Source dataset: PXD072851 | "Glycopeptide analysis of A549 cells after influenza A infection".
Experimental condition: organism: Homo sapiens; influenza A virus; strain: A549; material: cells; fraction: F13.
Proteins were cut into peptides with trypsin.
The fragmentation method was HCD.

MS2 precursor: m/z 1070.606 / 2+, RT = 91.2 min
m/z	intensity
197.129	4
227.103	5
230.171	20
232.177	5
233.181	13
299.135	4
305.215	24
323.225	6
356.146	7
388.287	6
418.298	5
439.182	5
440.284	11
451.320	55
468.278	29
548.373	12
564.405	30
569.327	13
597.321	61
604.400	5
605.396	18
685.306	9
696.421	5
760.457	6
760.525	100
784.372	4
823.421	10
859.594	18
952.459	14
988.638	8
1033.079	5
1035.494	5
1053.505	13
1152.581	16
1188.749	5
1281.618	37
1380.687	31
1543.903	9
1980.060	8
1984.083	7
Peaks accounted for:
internal VP 197.129
internal EP 227.103
whole tag 305.215
internal EPE 356.146
a1 440.284
y1 451.320
b1 468.278
y2 564.405
a2 569.327
b2 597.321
internal PEETVE 685.306
y4 760.525
b4 823.421
y5 859.594
b5 952.459
y6 988.638
b6-H2O 1035.494
b6 1053.505
b7 1152.581
y8 1188.749
b8 1281.618
b9 1380.687
y11 1543.903
Leading candidate: [TMTpro]-YEPEETVEVPVLK[TMTpro]
ID confidence: 99%
PTMs: a TMTpro tag on the N-terminus and a TMTpro tag on K13
Elemental formula: C86[13C]14H160N16[15N]4O30
Monoisotopic mass: 2139.1960 Da
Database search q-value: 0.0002
Protein: Protein Spindly (SPDL1, Q96EA4)
Organism: Homo sapiens
Precursor neutral mass: 2139.197 Da
Order not shown by the fragments: P3-E4, P10-V11